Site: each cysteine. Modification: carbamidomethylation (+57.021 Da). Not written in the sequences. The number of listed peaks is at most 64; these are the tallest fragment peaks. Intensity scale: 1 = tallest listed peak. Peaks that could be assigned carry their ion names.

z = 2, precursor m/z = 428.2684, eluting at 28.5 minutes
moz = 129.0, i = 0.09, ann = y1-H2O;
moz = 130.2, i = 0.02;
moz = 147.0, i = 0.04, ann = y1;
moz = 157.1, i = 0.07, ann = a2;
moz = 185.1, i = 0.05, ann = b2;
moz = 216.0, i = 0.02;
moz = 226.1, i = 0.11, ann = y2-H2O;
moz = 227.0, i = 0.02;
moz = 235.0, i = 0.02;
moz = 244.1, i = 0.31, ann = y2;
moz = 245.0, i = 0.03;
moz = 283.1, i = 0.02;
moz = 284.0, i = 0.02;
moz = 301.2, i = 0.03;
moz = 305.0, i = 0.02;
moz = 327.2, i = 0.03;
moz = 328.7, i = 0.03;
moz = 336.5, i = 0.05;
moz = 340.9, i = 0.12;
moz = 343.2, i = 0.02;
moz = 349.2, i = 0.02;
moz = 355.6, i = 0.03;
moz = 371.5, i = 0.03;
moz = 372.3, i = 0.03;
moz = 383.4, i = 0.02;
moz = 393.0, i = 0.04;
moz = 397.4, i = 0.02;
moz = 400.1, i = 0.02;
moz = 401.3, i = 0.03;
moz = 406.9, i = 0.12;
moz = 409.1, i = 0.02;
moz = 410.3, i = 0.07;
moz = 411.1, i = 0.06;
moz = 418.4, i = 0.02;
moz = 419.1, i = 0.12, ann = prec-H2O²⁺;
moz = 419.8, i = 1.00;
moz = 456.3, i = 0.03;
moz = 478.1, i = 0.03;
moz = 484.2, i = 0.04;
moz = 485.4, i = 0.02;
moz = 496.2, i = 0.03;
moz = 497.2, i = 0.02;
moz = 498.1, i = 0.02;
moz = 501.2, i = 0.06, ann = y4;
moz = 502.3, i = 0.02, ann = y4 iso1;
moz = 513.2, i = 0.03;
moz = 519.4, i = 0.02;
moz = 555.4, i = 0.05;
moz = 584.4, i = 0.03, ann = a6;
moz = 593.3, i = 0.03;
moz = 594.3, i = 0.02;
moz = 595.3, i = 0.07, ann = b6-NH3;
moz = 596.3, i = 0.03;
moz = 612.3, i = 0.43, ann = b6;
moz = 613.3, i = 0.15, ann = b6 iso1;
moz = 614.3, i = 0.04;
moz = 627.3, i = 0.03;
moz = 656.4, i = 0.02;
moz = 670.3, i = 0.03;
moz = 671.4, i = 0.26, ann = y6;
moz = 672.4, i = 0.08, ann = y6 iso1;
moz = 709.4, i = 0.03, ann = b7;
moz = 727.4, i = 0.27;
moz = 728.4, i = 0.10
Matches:
- AIGIEKPK (0.98)
Calculated monoisotopic mass: 854.5226 Da | Precursor error: -0.4 ppm | Explained intensity: 40% | From protein: Phosphate butyryltransferase (HNR31_000141, A0A7V9Z3J5) | Position in protein: 177-184 | Species: Thermaerobacillus caldiproteolyticus

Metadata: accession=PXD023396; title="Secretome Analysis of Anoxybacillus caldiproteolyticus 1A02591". Sampled organism(s): Thermaerobacillus caldiproteolyticus. Conditions of this sample: strain: 1A02591; material: culture supernatant (secretome); medium: casein medium (0.3% casein, 0.2% yeast extract, artificial seawater, pH 7.5); time: 12 h growth at 55°C; extract: TCA/acetone precipitated proteins, trypsin digest; genome: JAEILW000000000. The digestion used trypsin. Acquisition details: instrument LTQ Orbitrap Elite, fragmentation CID. Fragment tolerance: 0.5 m/z.